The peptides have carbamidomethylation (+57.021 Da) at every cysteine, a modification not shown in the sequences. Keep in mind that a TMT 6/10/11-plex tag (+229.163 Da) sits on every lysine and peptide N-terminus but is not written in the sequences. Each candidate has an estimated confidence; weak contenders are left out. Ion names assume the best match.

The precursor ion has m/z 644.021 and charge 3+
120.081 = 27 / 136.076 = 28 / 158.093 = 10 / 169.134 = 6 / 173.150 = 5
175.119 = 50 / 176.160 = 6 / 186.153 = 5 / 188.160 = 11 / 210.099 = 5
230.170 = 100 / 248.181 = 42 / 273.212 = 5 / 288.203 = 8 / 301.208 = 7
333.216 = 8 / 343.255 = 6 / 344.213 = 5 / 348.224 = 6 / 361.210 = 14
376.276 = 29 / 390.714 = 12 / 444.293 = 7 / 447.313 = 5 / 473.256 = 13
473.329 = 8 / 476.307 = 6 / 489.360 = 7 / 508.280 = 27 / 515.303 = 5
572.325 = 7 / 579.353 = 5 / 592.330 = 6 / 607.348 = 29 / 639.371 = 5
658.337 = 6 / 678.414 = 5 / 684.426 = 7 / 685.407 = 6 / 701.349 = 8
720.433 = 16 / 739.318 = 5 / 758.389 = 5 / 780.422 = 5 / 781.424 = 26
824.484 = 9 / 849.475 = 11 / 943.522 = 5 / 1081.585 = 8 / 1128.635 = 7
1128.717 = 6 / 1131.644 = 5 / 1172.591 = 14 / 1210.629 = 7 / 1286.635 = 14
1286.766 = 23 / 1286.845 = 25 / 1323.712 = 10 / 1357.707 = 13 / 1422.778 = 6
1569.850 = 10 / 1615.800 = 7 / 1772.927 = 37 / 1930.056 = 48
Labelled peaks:
y1 +R 175.119
y3 2+ +YK 348.224
y4 +E 824.484
y6 +QE 1081.585
y7 +E 1210.629
y8 +L 1323.712
y9 +V 1422.778
y10 +F 1569.850
b1 +M 361.210
b2 +F 508.280
b3 +V 607.348
b4 +L 720.433
b5 +E 849.475
y1-NH3 158.093
y3-NH3 678.414
a1 333.216
a3 579.353
parent 1930.056
imm F 120.081
imm Y 136.076
whole tag 230.170
Assignment: MFVLEQEEYKR
How sure: 0.99
Calculated monoisotopic mass: 1929.0436 Da | Explained intensity: 49% | Bonds covered: 8 of 10 | Neutral mass: 1929.041 Da | Cleavage: one end was not made by the enzyme

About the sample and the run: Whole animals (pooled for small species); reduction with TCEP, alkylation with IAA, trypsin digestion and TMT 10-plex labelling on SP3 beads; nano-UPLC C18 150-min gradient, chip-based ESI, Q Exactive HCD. Experimental condition: organism: Eulimnogammarus cyaneus; material: whole body; mixed conditions: heat shock (24.6 °C, 24 h), control 6 °C before and after exposition, pooled reference. For digestion, trypsin was used. The mass spectrometer was Q Exactive. These are deconvoluted peaks, so an ion of higher charge, the precursor included, can appear at its 1+ m/z.